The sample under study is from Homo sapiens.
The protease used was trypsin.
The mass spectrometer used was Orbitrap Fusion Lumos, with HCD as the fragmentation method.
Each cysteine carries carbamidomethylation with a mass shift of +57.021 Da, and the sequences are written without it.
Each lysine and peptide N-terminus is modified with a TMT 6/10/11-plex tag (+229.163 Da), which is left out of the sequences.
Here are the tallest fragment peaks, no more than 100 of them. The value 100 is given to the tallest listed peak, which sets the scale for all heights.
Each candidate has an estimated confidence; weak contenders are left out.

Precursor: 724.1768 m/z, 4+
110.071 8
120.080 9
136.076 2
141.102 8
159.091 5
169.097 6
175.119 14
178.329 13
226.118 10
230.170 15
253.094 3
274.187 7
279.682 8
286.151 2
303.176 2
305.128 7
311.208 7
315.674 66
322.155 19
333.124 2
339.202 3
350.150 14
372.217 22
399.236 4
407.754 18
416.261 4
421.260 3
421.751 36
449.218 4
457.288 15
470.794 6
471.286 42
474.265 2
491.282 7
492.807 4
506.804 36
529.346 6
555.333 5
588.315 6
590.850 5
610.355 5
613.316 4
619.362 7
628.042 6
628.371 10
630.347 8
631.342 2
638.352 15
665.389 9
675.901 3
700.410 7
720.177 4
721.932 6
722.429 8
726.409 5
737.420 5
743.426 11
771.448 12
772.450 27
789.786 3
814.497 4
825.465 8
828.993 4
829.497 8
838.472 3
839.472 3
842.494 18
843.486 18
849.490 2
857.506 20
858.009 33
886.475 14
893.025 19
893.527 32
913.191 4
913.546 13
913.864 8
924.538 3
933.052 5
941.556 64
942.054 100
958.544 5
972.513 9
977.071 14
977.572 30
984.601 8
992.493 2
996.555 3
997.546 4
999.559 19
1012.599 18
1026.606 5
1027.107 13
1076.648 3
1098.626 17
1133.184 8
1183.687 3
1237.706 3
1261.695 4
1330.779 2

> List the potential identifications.
REDLVVAPAGITLKEANEILQR - 0.99

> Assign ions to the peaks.
141.102 int(AP-CO)
169.097 int(AP)
175.119 y1
226.118 int(PAG)
230.170 intact tag
286.151 y2-NH3
303.176 y2
315.674 b3(2+)
339.202 int(VAPA)
372.217 b4(2+)
399.236 y3-NH3
416.261 y3
421.751 b5(2+)
471.286 b6(2+)
506.804 b7(2+)
529.346 y4
555.333 b8(2+)
590.850 b9(2+)
610.355 b10-H2O(2+)
613.316 b3-NH3
619.362 b10(2+)
628.042 y15(3+)
628.371 y15(3+) 13C
630.347 b3
665.389 y9(2+)
675.901 b11(2+)
721.932 y10(2+)
722.429 y10(2+) 13C
743.426 b4
772.450 y11(2+)
814.497 a5
825.465 b5-NH3
828.993 y12(2+)
829.497 y12(2+) 13C
842.494 b5
857.506 y13(2+)
858.009 y13(2+) 13C
893.025 y14(2+)
893.527 y14(2+) 13C
924.538 b6-NH3
941.556 b6
972.513 y8
977.071 y16(2+)
977.572 y16(2+) 13C
984.601 a7
1012.599 b7
1026.606 y17(2+)
1237.706 b10